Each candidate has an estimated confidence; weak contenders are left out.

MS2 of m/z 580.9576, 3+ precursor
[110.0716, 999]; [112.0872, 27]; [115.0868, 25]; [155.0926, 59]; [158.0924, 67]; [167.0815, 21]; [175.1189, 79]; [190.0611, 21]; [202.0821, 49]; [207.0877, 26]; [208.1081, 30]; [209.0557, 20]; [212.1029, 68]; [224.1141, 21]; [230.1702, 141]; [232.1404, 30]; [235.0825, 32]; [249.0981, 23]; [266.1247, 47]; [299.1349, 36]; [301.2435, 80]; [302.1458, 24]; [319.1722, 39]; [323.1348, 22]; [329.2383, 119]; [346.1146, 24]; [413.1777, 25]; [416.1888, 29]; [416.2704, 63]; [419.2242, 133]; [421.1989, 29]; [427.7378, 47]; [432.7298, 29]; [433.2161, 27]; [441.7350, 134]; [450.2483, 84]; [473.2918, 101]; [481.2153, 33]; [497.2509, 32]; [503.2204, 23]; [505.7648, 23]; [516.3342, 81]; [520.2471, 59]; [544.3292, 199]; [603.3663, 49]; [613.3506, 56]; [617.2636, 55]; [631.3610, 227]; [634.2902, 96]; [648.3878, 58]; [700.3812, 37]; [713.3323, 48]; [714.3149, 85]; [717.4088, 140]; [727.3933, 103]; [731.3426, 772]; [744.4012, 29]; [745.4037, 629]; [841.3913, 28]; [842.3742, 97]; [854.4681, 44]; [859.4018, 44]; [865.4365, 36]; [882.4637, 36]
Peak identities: y1 +R = 175.1189; y2 +G = 232.1404; y3 +S = 319.1722; y4 +N = 433.2161; y5 +S = 520.2471; y6 +N = 634.2902; y7 +P = 731.3426; y8 +Q = 859.4018; b1 +[TMT6plex]-V = 329.2383; b2 +S = 416.2704; b3 +G = 473.2918; b4 +A = 544.3292; b5 +S = 631.3610; b6 +N = 745.4037; b7 +H = 882.4637; b7^2 = 441.7350; b8^2 +Q = 505.7648; y1-NH3 = 158.0924; y3-NH3 = 302.1458; y4-NH3 = 416.1888; y4-H2O^2 = 208.1081; y5-NH3 = 503.2204; y6-NH3 = 617.2636; y7-H2O = 713.3323; y7-NH3 = 714.3149; y8-H2O = 841.3913; y8-NH3 = 842.3742; y8-H2O^2 = 421.1989; b5-H2O = 613.3506; b6-H2O = 727.3933; b7-NH3 = 865.4365; b7-H2O^2 = 432.7298; b8-NH3^2 = 497.2509; a1 = 301.2435; a4 = 516.3342; a5 = 603.3663; a6 = 717.4088; a7 = 854.4681; int. SN = 202.0821; int. PN = 212.1029; int. HQ = 266.1247; int. PNS = 299.1349; int. PNSN = 413.1777; immonium H = 110.0716; immonium R-NH3 = 112.0872; intact tag = 230.1702
Putative peptide: [TMT6plex]-VSGASNHQPNSNSGR
Match confidence: 99%
Could also be: -
Mods: a TMT 6/10/11-plex tag on the N-terminus | Elemental formula: C66[13C]4H114N25[15N]O26 | Calculated monoisotopic mass: 1739.8502 Da | Error: +0.4 ppm | Intensity explained: 88% | Bond coverage: 14 of 14 | From protein: Isoleucine--tRNA ligase, mitochondrial (IARS2, Q9NSE4) | Position in protein: 45-59 | Organism: Homo sapiens | Measured neutral mass: 1739.851 Da

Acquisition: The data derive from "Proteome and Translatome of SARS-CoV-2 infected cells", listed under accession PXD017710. The specimen is from Homo sapiens. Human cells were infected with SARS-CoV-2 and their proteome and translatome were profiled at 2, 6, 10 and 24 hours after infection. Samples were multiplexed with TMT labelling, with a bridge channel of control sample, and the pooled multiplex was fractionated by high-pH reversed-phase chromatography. Conditions of this sample: run type: fraction series; material: cells; fraction: 8. The protease used was trypsin. How were the spectra acquired? On Q Exactive HF, using HCD.